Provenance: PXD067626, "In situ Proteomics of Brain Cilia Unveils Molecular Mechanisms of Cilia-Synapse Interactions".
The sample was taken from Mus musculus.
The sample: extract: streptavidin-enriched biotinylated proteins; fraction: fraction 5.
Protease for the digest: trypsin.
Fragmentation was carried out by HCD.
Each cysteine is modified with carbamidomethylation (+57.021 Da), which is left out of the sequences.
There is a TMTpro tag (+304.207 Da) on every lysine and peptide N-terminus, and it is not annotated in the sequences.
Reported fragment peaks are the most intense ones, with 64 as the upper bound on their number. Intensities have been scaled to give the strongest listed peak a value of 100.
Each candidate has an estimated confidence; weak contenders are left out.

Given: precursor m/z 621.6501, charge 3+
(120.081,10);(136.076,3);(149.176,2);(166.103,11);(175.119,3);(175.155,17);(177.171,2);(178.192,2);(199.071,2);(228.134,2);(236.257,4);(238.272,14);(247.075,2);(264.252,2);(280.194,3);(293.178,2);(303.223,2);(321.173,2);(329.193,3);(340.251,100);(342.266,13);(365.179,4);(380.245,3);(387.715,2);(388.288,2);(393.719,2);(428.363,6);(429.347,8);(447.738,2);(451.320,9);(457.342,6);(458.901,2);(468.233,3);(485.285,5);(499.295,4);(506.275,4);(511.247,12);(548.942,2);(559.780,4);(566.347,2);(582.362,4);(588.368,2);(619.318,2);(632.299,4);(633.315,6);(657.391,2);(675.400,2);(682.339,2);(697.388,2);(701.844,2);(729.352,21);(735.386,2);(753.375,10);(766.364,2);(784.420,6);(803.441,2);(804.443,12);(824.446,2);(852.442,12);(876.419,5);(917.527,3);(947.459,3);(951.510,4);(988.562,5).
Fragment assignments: {"b2": 499.295, "b4++": 387.715, "b7++": 559.780, "b8++": 633.315, "b9++": 701.844, "b10++": 766.364, "imm. F": 120.081}
Best match: GHFQNTEFHELIS (prob. 0.65)